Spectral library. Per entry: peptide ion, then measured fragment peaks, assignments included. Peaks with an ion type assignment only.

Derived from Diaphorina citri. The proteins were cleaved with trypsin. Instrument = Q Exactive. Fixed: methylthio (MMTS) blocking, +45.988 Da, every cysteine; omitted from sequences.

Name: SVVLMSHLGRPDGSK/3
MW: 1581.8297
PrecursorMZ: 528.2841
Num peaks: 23
110.071 19 Imm-H
129.102 14 y1-18
130.086 5 y1-17
147.113 5 y1
159.113 100 a2
185.165 15 internal VL-28
187.107 40 b2
195.087 6 y4-17(2+)
213.160 8 internal VL
225.098 9 internal SH
286.176 11 b3
291.165 12 y3
483.758 13 y9(2+)
592.802 26 y11(2+)
640.325 5 y12-18(2+)
649.337 27 y12(2+)
649.838 32 y12(2+) iso1
690.364 8 y13-17(2+)
698.870 36 y13(2+)
716.372 25 y7
829.452 17 y8
966.523 9 y9
1053.537 10 y10
Est. probability: 99%

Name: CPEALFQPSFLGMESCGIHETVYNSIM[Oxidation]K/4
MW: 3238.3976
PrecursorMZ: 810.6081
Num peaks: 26
230.150 16 y2-64
276.135 34 y2-18
294.147 43 y2
298.140 21 internal PEA
332.161 17 internal PSF
376.099 18 b3
411.224 16 internal PEAL
447.137 43 b4
560.220 47 b5
619.290 15 y10(2+)
707.281 37 b6
771.368 13 y6
790.363 16 y14-64(2+)
822.369 28 y14(2+)
835.350 100 b7
886.896 26 y15(2+)
948.913 34 y17-64(2+)
952.425 22 y16(2+)
980.914 66 y17(2+)
981.416 89 y17(2+) iso1
1001.425 30 b9-18
1005.458 17 y18-64(2+)
1037.463 22 y18(2+)
1100.518 20 y9
1166.500 15 b10
1237.592 23 y10
Est. probability: 99%